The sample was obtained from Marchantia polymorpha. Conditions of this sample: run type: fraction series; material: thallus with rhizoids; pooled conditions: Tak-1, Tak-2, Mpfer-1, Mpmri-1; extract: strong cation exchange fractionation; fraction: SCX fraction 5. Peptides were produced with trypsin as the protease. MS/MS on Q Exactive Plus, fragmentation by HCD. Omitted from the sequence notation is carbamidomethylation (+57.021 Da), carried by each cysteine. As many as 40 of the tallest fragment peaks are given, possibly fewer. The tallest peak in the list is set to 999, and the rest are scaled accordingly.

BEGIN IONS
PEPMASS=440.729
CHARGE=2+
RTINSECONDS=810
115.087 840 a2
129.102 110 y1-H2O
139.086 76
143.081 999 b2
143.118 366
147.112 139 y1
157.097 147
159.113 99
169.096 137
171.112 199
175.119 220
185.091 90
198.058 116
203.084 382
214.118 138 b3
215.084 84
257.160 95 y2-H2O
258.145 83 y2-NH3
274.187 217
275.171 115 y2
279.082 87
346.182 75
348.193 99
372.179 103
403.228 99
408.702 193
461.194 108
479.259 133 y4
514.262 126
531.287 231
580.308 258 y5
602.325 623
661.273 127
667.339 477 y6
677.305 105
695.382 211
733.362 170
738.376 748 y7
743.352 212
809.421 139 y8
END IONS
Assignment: AAASTGFQK
Certainty: 99%
Modified residues: none; Chemical formula: C38H61N11O13; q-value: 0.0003; Precursor neutral mass: 879.443 Da